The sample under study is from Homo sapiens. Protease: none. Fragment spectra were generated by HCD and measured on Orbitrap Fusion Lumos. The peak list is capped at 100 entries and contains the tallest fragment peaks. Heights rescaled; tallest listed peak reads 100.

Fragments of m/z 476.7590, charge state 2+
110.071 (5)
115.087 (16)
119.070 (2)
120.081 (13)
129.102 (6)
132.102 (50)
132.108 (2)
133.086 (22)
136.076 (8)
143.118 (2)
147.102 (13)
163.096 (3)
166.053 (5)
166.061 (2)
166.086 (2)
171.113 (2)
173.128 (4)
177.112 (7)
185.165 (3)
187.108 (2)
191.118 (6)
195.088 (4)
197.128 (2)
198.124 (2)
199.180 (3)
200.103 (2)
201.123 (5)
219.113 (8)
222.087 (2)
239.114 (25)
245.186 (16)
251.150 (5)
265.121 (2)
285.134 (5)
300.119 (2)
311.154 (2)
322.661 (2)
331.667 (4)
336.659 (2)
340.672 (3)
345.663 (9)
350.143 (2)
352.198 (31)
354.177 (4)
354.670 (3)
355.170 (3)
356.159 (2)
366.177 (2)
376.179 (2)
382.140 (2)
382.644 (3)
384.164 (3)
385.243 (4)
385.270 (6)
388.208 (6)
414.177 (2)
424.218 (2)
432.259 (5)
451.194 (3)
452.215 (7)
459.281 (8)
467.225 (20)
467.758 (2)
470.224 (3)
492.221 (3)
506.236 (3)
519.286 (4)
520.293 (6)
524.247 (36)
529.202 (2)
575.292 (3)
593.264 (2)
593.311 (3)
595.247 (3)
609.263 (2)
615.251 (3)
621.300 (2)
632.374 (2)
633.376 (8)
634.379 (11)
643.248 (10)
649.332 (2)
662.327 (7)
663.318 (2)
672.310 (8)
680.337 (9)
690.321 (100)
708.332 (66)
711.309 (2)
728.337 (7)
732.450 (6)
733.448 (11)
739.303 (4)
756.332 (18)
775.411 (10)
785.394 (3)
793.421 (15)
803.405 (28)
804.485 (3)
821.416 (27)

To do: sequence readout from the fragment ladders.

Taking the precursor at m/z 476.7590 with its charge of 2+, we get a neutral mass of 951.503 Da.

b ladder from the N-terminus, baseline proton = 1.007:
b2 239.114: +238.107 = tentatively H + T, order unknown
b3 352.198: +113.084 = L/I
b4 467.225: +115.027 = D
b5 524.247: +57.022 = G
b6 621.300: +97.053 = P
b7 708.332: +87.032 = S
b8 821.416: +113.084 = L/I
The whole peptide (MH+ - H2O) lies 113.08 above the last b ion, matching L/I

Sequence with mass gaps: [238.107 Da]LDGPSLL. Each L may be isoleucine.

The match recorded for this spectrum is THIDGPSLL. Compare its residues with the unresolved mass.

TH weighs 238.107, for the gap of 238.107.
The whole peptide comes to 951.503 Da, against 951.503 measured.

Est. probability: 99%
Peak annotations: y_1 132.102, y_2 245.186, b_2 239.114, b_3 352.198, b_4 467.225, b_5 524.247, b_6 621.300, b_6++ 311.154, b_7 708.332, b_7++ 354.670, b_8 821.416, b_5-H2O 506.236, b_7-H2O 690.321, b_7-H2O++ 345.663, b_8-H2O 803.405, a_7 680.337, a_8 793.421, p-H2O++ 467.758, SL-CO internal 173.128, SL internal 201.123, HI internal 251.150, HID internal 366.177, imm(H) 110.071